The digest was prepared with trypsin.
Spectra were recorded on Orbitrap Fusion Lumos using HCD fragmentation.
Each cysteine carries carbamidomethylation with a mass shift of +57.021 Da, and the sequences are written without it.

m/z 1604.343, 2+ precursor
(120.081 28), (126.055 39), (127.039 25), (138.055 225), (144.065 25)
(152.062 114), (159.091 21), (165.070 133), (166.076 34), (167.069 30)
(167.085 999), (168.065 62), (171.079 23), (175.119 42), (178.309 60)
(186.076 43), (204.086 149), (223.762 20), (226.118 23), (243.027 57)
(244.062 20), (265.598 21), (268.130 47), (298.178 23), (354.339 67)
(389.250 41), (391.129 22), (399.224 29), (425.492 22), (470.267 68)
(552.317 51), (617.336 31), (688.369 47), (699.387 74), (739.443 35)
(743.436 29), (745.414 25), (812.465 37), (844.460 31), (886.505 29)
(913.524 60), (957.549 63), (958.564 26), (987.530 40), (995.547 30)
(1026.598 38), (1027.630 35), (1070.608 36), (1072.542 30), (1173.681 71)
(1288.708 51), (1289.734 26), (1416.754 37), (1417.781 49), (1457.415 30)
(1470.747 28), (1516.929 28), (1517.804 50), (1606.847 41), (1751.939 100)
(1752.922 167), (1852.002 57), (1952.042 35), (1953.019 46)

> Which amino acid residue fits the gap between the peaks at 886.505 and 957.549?
Gap of 71.044 observed, consistent with residue mass 71.037 for alanine (A).

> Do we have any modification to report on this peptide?
Modifications to report: none.

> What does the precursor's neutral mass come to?
3206.671 Da, from (m/z − 1.00728) × 2.

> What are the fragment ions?
175.119 -> y1+ +R | 389.250 -> y3+ +TL | 552.317 -> y4+ +Y | 699.387 -> y5+ +F | 812.465 -> y6+ +L | 913.524 -> y7+ +T | 1026.598 -> y8+ +L | 1173.681 -> y9+ +F | 1288.708 -> y10+ +D | 1416.754 -> y11+ +Q | 1517.804 -> y12+ +T | 1952.042 -> y16+ | 739.443 -> b8+ | 886.505 -> b9+ +F | 957.549 -> b10+ +A | 1070.608 -> b11+ +L | 120.081 -> imm. F

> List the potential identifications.
* GVIPSTLAFALADTVFSTQDFLTLFYTLR [almost certain, 99%]

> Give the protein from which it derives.
Sigma non-opioid intracellular receptor 1 (SIGMAR1, Q99720), residues 176 to 204.

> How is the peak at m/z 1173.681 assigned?
For m/z 1173.681, the assignment is y9+: the last 9 residues (FLTLFYTLR), charge 1+.

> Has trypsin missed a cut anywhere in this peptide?
Count: 0.

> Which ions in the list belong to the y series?
y1, y3, y4, y5, y6, y7, y8, y9, y10, y11, y12 and y16.